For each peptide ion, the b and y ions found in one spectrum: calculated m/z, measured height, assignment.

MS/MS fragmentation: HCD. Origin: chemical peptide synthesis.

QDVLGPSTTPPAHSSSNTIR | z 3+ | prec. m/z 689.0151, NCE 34
[175.12 149] = y1
[244.09 45] = b2
[288.20 51] = y2
[343.16 61] = b3
[389.25 45] = y3
[583.80 307] = y11^2+
[764.39 39] = y7
[776.89 146] = y15^2+
[798.40 74] = b8
[805.40 40] = y16^2+
[889.42 1000] = b18^2+
[911.48 504] = y18^2+
[1069.54 61] = y10
[1166.59 124] = y11

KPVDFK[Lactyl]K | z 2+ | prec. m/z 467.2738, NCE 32
[147.11 804] = y1
[226.15 205] = b2
[325.22 50] = b3
[347.23 93] = y2
[403.23 274] = y6^2+
[440.25 109] = b4
[494.30 240] = y3
[587.32 110] = b5
[609.32 418] = y4
[708.39 231] = y5
[787.43 178] = b6
[805.45 1000] = y6

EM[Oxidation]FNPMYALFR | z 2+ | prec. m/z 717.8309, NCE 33
[175.12 116] = y1
[277.09 149] = b2
[322.19 69] = y2
[424.15 21] = b3
[435.27 60] = y3
[449.24 84] = y7^2+
[506.31 113] = y4
[669.37 177] = y5
[800.41 97] = y6
[897.47 1000] = y7
[1011.51 236] = y8
[1158.58 326] = y9

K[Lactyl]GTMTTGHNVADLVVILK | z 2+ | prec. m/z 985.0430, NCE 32
[147.11 836] = y1
[258.14 282] = b2
[260.20 783] = y2
[359.19 822] = b3
[373.28 749] = y3
[472.35 307] = y4
[500.73 24] = b9^2+
[550.26 154] = b10^2+
[571.42 102] = y5
[585.78 54] = b11^2+
[591.28 417] = b5
[610.87 125] = y11^2+
[643.30 1000] = b12^2+
[684.50 151] = y6
[699.84 842] = b13^2+
[740.43 29] = y14^2+
[749.37 786] = b14^2+
[798.91 83] = b15^2+
[799.53 206] = y7
[856.47 106] = y16^2+
[870.57 109] = y8
[886.41 187] = b8
[911.99 19] = b17^2+
[969.63 23] = y9
[1000.45 22] = b9
[1083.68 92] = y10
[1099.52 119] = b10
[1170.56 89] = b11
[1220.74 216] = y11
[1277.76 40] = y12
[1285.58 184] = b12
[1378.81 42] = y13
[1398.67 20] = b13
[1497.74 322] = b14
[1596.81 309] = b15
[1610.89 26] = y15
[1711.94 56] = y16

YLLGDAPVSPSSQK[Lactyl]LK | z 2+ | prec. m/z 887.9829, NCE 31
[147.11 141] = y1
[260.20 97] = y2
[277.15 796] = b2
[390.24 44] = b3
[447.26 11] = b4
[460.31 169] = y3
[473.76 19] = y8^2+
[562.29 75] = b5
[571.82 69] = y10^2+
[588.37 40] = y4
[607.34 26] = y11^2+
[633.32 97] = b6
[675.40 59] = y5
[762.44 15] = y6
[829.45 36] = b8
[859.49 626] = y7
[946.52 471] = y8
[1013.53 7] = b10
[1045.59 140] = y9
[1142.64 1000] = y10
[1187.59 2] = b12
[1213.68 152] = y11
[1328.71 75] = y12
[1385.73 168] = y13
[1498.81 53] = y14
[1515.77 15] = b14
[1611.90 3] = y15

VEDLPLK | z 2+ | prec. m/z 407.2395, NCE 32
[147.11 1000] = y1
[229.12 616] = b2
[260.20 78] = y2
[293.18 4] = y5^2+
[344.15 148] = b3
[357.25 914] = y3
[457.23 70] = b4
[470.33 378] = y4
[554.28 68] = b5
[585.36 723] = y5
[714.40 798] = y6

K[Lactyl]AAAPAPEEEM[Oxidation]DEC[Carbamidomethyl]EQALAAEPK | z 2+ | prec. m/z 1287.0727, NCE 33
[147.11 72] = y1
[244.17 659] = y2
[272.16 369] = b2
[343.20 1000] = b3
[414.23 243] = b4
[444.25 114] = y4
[511.29 57] = b5
[515.28 153] = y5
[582.32 45] = b6
[628.37 72] = y6
[827.46 51] = y8

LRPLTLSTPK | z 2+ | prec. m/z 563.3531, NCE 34
[147.11 203] = y1
[244.17 1000] = y2
[270.19 138] = b2
[345.21 69] = y3
[391.25 16] = b7^2+
[428.76 16] = y8^2+
[432.25 26] = y4
[480.33 29] = b4
[581.38 97] = b5
[646.38 37] = y6
[694.46 127] = b6
[781.49 160] = b7
[856.51 166] = y8
[882.54 581] = b8

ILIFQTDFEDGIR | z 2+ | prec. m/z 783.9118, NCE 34
[175.12 204] = y1
[227.18 1000] = b2
[288.20 43] = y2
[340.26 147] = b3
[345.22 524] = y3
[460.25 119] = y4
[487.33 17] = b4
[589.29 87] = y5
[736.36 353] = y6
[851.39 206] = y7
[952.44 635] = y8
[1080.50 448] = y9
[1227.56 912] = y10
[1340.65 380] = y11
[1453.73 43] = y12

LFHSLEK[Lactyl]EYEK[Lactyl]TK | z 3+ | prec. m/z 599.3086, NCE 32
[147.11 685] = y1
[224.64 39] = y3^2+
[243.13 204] = b4^2+
[248.16 371] = y2
[261.16 108] = b2
[289.16 34] = y4^2+
[370.69 39] = y5^2+
[398.22 205] = b3
[448.28 509] = y3
[464.25 209] = b7^2+
[485.25 243] = b4
[528.77 148] = b8^2+
[577.32 419] = y4
[598.33 152] = b5
[727.38 380] = b6
[740.38 1000] = y5
[768.38 48] = y11^2+
[841.92 83] = y12^2+
[869.43 451] = y6
[927.49 251] = b7
[1056.54 288] = b8
[1069.54 50] = y7
[1198.58 30] = y8
[1219.60 25] = b9

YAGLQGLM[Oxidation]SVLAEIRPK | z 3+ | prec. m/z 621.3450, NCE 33
[147.11 112] = y1
[235.11 430] = b2
[244.17 165] = y2
[292.13 493] = b3
[357.22 80] = y6^2+
[400.27 138] = y3
[405.21 93] = b4
[413.76 59] = y7^2+
[513.35 448] = y4
[533.27 88] = b5
[580.33 67] = y10^2+
[590.29 82] = b6
[642.39 385] = y5
[665.38 185] = y12^2+
[703.38 92] = b7
[713.43 875] = y6
[729.41 168] = y13^2+
[814.46 101] = y15^2+
[826.51 1000] = y7
[849.98 72] = y16^2+
[925.58 220] = y8
[937.44 52] = b9
[1012.61 379] = y9
[1159.65 178] = y10
[1329.76 126] = y12